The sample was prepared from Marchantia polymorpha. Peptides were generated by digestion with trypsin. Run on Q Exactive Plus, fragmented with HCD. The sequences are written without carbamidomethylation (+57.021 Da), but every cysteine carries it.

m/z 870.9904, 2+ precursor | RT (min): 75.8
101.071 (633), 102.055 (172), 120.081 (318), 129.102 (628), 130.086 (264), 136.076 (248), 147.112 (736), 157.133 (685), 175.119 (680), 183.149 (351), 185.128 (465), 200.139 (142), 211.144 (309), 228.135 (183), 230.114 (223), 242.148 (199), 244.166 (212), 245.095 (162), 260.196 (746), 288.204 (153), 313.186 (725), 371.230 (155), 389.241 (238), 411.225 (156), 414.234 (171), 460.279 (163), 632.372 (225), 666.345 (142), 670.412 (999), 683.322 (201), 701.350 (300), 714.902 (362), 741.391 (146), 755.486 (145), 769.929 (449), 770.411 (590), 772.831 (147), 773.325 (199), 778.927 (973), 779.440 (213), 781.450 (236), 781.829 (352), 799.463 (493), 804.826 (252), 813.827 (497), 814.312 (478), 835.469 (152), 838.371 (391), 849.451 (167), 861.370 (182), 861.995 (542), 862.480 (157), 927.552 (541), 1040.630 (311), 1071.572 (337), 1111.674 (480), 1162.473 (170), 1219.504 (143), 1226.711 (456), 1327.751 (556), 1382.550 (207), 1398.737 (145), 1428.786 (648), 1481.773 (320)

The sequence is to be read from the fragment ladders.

The precursor at m/z 870.9904 with charge 2+ has a neutral mass of 1739.966 Da.

y ladder, starting at 19.018 for water plus a proton, read from the C-terminus:
y1 147.112: +128.094 = K
y2 260.196: +113.084 = L/I
y3 389.241: +129.045 = E
y4 460.279: +71.038 = A
y6 670.412: +210.133 = possibly L/I + P
y7 799.463: +129.051 = E
y8 927.552: +128.089 = K
y9 1040.630: +113.078 = L/I
y10 1111.674: +71.044 = A
y11 1226.711: +115.037 = D
y12 1327.751: +101.040 = T
y13 1428.786: +101.035 = T
Subtract the last y ion from the whole peptide (MH+): 312.19 = possibly R + R

In the b series, reading runs from the N-terminus and begins at a proton (1.007):
b2 185.128: +184.121 = possibly A + L/I
b3 313.186: +128.058 = Q
b4 414.234: +101.048 = T
b(n) 701.350: +287.116 = possibly T + W
b(n) 1071.572: +370.222 = residues not identified by this step
b(n) 1481.773: +410.201 = residues not identified by this step
Delta mass, final b ion to full peptide (MH+ minus water): 241.19 = possibly K + L/I

Together the steps give [gap 184.121]QTTDALKE[gap 210.133]AELK, with each open stretch written as its mass. Leu and Ile weigh the same, so both are written L.

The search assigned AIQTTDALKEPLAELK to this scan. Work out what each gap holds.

AI accounts for the 184.121 gap (calc. 184.121).
PL accounts for the 210.133 gap (calc. 210.137).
Calculated mass 1739.967 Da; observed 1739.966 Da.

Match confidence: firm
Assignments: 670.412: y6, 778.927: y14^2+, 260.196: y2, 147.112: y1, 313.186: b3, 157.133: a2, 1428.786: y13, 101.071: imm. Q, 129.102: y1-H2O, 770.411: y14-NH3^2+, 1327.751: y12, 861.995: prec-H2O^2+, 927.552: y8, 799.463: y7, 1111.674: y10, 185.128: b2, 1226.711: y11, 769.929: y14-H2O^2+, 714.902: y13^2+, 183.149: PL-CO internal, 1071.572: b10, 1481.773: b14, 1040.630: y9, 211.144: PL internal, 701.350: b7, 130.086: y1-NH3, 389.241: y3, 781.450: y7-H2O, 230.114: QT internal, 683.322: b7-H2O, 242.148: IQ internal, 102.055: imm. E, 414.234: b4, 460.279: y4, 862.480: prec-NH3^2+, 411.225: EPLA internal, 371.230: y3-H2O, 835.469: y15^2+, 741.391: b14^2+